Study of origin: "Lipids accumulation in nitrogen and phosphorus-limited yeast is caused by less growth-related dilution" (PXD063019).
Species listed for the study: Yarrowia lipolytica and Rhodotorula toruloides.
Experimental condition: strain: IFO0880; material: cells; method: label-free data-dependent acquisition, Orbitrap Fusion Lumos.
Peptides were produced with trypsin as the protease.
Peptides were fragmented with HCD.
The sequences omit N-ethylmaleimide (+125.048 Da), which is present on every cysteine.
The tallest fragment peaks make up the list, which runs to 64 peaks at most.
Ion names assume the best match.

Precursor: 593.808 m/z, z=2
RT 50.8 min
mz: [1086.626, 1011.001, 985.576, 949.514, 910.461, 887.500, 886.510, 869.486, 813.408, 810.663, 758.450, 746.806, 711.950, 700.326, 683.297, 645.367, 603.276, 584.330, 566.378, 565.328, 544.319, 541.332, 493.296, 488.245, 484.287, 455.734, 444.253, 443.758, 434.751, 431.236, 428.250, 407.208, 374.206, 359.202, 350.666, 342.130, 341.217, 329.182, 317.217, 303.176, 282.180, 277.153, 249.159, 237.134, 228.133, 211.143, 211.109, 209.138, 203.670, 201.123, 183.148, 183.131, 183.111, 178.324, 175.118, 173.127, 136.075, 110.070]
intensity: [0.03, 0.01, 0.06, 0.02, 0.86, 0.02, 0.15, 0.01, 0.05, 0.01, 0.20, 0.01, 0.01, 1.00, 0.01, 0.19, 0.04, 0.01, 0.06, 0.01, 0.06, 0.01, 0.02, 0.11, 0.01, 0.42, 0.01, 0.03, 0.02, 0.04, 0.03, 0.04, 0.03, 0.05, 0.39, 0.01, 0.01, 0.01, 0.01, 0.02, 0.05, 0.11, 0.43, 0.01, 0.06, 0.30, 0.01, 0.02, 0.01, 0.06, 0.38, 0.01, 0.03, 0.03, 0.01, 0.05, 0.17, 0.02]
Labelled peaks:
| m/z | ion |
|---|---|
| 175.118 | y1 |
| 359.202 | y3 |
| 488.245 | y4 |
| 603.276 | y5 |
| 700.326 | y6 |
| 350.666 | y6++ |
| 813.408 | y7 |
| 407.208 | y7++ |
| 910.461 | y8 |
| 455.734 | y8++ |
| 277.153 | b2 |
| 374.206 | b3 |
| 683.297 | y6-NH3 |
| 249.159 | a2 |
| 183.148 | int IP-CO |
| 211.143 | int IP |
| 342.130 | int PDE |
| 136.075 | Y immonium |
Proposed sequence: YIPLPDEPSR
Probability: 0.99
Other contenders: -
Modifications: none
Monoisotopic mass: 1185.6030 Da
Matched intensity: 75%
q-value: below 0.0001
Observed mass: 1185.601 Da
Stretches of unproven order: Y1-I2, P8-S9